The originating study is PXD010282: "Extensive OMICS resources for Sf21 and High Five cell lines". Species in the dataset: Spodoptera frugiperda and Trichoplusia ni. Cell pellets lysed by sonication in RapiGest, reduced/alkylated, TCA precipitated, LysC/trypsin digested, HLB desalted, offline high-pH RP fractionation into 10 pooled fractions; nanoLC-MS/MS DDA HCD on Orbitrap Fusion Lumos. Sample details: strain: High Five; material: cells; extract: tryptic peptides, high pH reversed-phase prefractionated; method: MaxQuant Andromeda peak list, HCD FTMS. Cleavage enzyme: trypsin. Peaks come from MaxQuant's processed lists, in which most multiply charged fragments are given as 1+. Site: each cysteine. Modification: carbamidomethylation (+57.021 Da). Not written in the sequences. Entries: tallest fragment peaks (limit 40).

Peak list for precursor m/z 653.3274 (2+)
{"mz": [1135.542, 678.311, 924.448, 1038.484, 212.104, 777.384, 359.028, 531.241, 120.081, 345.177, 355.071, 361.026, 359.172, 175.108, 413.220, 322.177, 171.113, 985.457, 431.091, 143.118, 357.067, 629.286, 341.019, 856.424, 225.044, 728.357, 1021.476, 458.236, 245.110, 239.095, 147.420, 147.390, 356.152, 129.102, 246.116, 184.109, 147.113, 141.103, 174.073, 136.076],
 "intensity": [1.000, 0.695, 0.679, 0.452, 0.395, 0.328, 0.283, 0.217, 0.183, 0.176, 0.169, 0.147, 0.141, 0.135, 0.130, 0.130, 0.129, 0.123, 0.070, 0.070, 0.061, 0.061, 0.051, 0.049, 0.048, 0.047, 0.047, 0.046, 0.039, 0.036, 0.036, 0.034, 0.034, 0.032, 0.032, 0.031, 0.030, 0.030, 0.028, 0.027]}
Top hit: VAPNFVFGETN[Ammonia-loss]K
ID confidence: 75%
Alternative assignments: another sequence or form, 25%
Marked peaks: 1135.54 [y_10] | 678.31 [y_6] | 924.45 [y_8] | 1038.48 [y_9] | 212.10 [internal PN] | 777.38 [y_7] | 531.24 [y_5] | 120.08 [immonium F] | 345.18 [y_3] | 359.17 [internal PNF] | 171.11 [b_2] | 143.12 [a_2] | 458.24 [internal PNFV] | 129.10 [y_1-H2O] | 184.11 [internal PN-CO] | 147.11 [y_1]